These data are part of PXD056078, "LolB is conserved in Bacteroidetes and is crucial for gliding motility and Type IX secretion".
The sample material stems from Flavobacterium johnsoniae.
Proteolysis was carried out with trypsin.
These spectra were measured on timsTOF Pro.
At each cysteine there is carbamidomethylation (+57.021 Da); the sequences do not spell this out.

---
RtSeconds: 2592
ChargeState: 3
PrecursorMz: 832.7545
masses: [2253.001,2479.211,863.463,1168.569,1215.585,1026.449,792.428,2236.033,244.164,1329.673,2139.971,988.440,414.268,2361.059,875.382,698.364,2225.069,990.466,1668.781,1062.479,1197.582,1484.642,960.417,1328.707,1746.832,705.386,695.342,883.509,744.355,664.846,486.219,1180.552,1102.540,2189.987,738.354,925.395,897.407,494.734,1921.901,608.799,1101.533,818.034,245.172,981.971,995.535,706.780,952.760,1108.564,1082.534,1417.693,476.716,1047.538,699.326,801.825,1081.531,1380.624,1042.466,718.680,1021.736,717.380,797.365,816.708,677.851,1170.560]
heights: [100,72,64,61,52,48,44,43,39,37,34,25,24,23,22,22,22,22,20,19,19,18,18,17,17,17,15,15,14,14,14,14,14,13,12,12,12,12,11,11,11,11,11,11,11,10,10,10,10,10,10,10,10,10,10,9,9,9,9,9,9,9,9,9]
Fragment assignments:
ion	m/z
y(2) +PK	244.164
y(4) +GI	414.268
y(6) +QY	705.386
y(7) +S	792.428
y(8) +A	863.463
y(10) +SM	1081.531
y(11) +S	1168.569
y(13)^2+ +NI	698.364
b(9)	875.382
b(10) +I	988.440
b(10)^2+	494.734
b(11) +I	1101.533
b(12) +N	1215.585
b(13)^2+ +I	664.846
b(21)	2139.971
b(10)-NH3^2+	486.219
b(12)-H2O	1197.582
b(22)-NH3	2236.033
y(10) M+1	1082.534
b(11) M+1	1102.540
Sequence: NMKENGGGSIINISSMASQYGIPK
Confidence: 90%
Chemical formula: C105H174N30O36S2; Theoretical neutral mass: 2495.2148 Da; Error: +10.7 ppm; Intensity explained: 42%; Backbone bonds with an ion: 12 of 23; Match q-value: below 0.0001; Precursor neutral mass: 2495.242 Da; Residues the ladder does not order: N1-S9, S15-M16, Q19-Y20, P23-K24